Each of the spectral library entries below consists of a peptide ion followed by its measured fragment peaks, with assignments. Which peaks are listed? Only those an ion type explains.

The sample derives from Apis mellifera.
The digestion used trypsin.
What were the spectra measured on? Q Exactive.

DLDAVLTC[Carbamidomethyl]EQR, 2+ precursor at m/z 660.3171
1) 143.12,2 [internal AV-CO]
2) 158.09,2 [y1-NH3]
3) 159.08,3 [internal DA-CO]
4) 171.11,1 [internal AV]
5) 175.12,7 [y1]
6) 187.07,5 [internal DA]
7) 201.12,44 [a2]
8) 229.12,24 [b2]
9) 286.14,6 [internal DAV]
10) 300.15,2 [internal LDA]
11) 303.18,12 [y2]
12) 326.13,2 [b3-H2O]
13) 344.14,41 [b3]
14) 387.18,2 [a4]
15) 415.18,22 [b4]
16) 432.22,3 [y3]
17) 486.25,2 [a5]
18) 514.25,3 [b5]
19) 575.22,3 [y4-NH3]
20) 592.25,12 [y4]
21) 676.27,2 [y5-NH3]
22) 693.30,48 [y5]
23) 788.37,5 [y6-H2O]
24) 789.35,5 [y6-NH3]
25) 806.38,100 [y6]
26) 887.44,2 [y7-H2O]
27) 905.45,41 [y7]
28) 976.49,24 [y8]
29) 1073.50,1 [y9-H2O]
30) 1091.51,30 [y9]
Assignment confidence: firm, 99%